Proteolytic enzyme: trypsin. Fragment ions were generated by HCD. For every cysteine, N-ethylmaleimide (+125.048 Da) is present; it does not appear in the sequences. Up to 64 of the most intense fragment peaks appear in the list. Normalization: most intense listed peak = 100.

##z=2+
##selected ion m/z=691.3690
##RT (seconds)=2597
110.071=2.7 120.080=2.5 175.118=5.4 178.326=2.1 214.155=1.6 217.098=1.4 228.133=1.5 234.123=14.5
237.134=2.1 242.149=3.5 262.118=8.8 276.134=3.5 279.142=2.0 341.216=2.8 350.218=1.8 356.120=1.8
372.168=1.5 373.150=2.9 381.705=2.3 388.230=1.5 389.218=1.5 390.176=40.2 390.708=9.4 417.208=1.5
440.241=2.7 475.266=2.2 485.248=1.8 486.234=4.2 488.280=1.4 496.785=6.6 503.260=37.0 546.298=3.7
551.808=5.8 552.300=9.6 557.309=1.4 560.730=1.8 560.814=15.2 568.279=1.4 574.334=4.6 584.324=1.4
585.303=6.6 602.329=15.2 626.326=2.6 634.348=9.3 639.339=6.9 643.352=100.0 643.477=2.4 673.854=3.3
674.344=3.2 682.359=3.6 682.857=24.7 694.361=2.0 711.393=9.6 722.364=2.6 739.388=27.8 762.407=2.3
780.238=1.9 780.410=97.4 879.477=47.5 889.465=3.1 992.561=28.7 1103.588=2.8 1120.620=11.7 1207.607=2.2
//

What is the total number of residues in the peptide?
Residues: 12.

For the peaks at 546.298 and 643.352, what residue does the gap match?
A gap of 97.054 fits proline (P), residue mass 97.053.

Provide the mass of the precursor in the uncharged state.
1380.723 Da, the result of (m/z minus 1.00728) times 2.

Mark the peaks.
175.118 → y1 +R
388.230 → y3 +NV
546.298 → y5 +SA
643.352 → y6 +P
780.410 → y7 +H
390.708 → y7^2
879.477 → y8 +V
440.241 → y8^2
992.561 → y9 +L
496.785 → y9^2
1120.620 → y10 +Q
560.814 → y10^2
634.348 → y11^2 +F
262.118 → b2 +NF
390.176 → b3 +Q
503.260 → b4 +L
602.329 → b5 +V
739.388 → b6 +H
626.326 → y6-17
381.705 → y7-18^2
1103.588 → y10-17
551.808 → y10-18^2
552.300 → y10-17^2
372.168 → b3-18
373.150 → b3-17
485.248 → b4-18
486.234 → b4-17
585.303 → b5-17
722.364 → b6-17
234.123 → a2
475.266 → a4
574.334 → a5
711.393 → a6
682.359 → p-18^2
682.857 → p-17^2
214.155 → int. QL-28
237.134 → int. VH
242.149 → int. QL
276.134 → int. FQ
341.216 → int. QLV
350.218 → int. LVH
389.218 → int. FQL
110.071 → imm. H
120.080 → imm. F

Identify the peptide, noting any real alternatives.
{"NFQLVHPSANVR": 0.99}

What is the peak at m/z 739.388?
That's b6 at m/z 739.388, in other words the first 6 residues (NFQLVH), charge 1+.